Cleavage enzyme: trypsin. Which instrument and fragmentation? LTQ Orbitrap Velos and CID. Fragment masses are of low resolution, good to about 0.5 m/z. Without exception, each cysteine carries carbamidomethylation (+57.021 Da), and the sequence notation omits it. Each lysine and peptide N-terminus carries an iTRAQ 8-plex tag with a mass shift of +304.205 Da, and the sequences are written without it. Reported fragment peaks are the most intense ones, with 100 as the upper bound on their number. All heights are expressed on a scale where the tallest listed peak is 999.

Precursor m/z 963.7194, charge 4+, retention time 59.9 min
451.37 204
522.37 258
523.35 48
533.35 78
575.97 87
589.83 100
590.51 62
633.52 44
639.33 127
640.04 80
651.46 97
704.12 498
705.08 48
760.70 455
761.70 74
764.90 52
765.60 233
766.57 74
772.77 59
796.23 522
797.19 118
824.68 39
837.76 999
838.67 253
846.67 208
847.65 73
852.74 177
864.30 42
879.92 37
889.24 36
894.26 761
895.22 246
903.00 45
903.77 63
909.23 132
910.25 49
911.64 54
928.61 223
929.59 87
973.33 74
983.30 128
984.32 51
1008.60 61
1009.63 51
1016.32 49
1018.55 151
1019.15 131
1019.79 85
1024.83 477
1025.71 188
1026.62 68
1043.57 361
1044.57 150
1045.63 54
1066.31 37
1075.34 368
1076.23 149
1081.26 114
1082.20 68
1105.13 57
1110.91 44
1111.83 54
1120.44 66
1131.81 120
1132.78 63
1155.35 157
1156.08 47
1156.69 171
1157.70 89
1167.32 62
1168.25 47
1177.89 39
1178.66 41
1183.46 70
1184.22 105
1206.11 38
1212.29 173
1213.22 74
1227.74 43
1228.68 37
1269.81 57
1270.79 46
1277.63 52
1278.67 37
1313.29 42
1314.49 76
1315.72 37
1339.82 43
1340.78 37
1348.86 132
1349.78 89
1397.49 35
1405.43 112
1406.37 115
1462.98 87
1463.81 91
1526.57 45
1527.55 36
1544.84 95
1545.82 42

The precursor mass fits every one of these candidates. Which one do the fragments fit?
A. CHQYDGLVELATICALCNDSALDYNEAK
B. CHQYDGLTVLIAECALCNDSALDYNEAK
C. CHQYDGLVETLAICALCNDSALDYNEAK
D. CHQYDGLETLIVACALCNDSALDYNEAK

A, namely CHQYDGLVELATICALCNDSALDYNEAK. Ion matches (b and y): 38 for A, 30 for B, 34 for C and 30 for D.

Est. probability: 99%
Assignments: {"451.37": "y1", "522.37": "y2", "651.46": "y3", "765.60": "y4", "928.61": "y5", "1043.57": "y6", "1156.69": "y7", "1227.74": "y8", "852.74": "y12^2", "909.23": "y13^2", "1024.83": "y15^2", "1081.26": "y16^2", "1131.81": "y17^2", "1167.32": "y18^2", "1008.60": "b5", "1178.66": "b7", "589.83": "b7^2", "1277.63": "b8", "639.33": "b8^2", "704.12": "b9^2", "760.70": "b10^2", "796.23": "b11^2", "846.67": "b12^2", "903.00": "b13^2", "983.30": "b14^2", "1018.55": "b15^2", "1075.34": "b16^2", "1155.35": "b17^2", "1212.29": "b18^2", "1269.81": "b19^2", "1313.29": "b20^2", "1348.86": "b21^2", "1405.43": "b22^2", "1462.98": "b23^2", "633.52": "y3-H2O", "523.35": "y2+i", "766.57": "y4+i", "929.59": "y5+i", "1044.57": "y6+i", "1157.70": "y7+i", "1228.68": "y8+i", "1278.67": "b8+i"}